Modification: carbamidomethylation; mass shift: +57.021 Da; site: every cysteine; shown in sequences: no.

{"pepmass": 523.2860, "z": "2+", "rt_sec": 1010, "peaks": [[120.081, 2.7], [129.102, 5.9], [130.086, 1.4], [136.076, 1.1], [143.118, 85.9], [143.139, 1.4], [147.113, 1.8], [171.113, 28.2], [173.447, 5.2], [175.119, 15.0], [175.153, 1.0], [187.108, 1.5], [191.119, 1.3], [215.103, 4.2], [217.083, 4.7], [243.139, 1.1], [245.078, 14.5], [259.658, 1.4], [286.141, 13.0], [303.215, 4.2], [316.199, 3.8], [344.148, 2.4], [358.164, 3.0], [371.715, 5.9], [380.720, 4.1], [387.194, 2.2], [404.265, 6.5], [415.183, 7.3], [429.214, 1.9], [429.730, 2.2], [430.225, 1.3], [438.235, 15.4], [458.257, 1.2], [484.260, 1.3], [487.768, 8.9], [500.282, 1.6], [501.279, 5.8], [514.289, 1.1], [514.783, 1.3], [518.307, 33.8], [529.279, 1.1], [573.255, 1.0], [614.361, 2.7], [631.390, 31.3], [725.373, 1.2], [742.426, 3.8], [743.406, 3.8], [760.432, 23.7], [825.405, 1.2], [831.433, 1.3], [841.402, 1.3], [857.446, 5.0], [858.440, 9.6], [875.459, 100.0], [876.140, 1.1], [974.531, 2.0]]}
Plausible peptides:
#1 AVDEINTKR - high, 99%
Modified residues: none
Elemental formula: C43H76N14O16
Calculated monoisotopic mass: 1044.5564 Da
Error: +1.0 ppm
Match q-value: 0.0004
Taxon: Fusobacterium nucleatum
Precursor neutral mass: 1044.557 Da
Residues the ladder does not order: none
Interpreted peaks:
875.46: y7
143.12: a2
518.31: y4
631.39: y5
171.11: b2
760.43: y6
438.24: y7^2
175.12: y1
245.08: int. DE
286.14: b3
858.44: y7-17
487.77: y8^2
415.18: b4
404.27: y3
371.72: y6-18^2
501.28: y4-17
857.45: y7-18
217.08: int. DE-28
215.10: int. VD
303.22: y2
380.72: y6^2
316.20: y5^2
742.43: y6-18
743.41: y6-17
358.16: int. DEI
614.36: y5-17
344.15: int. VDE
974.53: y8
187.11: int. VD-28
259.66: y4^2

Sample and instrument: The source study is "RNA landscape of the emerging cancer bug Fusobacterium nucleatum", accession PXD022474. Material from Fusobacterium nucleatum subsp. nucleatum ATCC 23726 was analysed. Recorded for this sample: strain: ATCC 23726. Proteins were proteolysed with trypsin. Fragmentation by HCD; spectra measured on Orbitrap Fusion.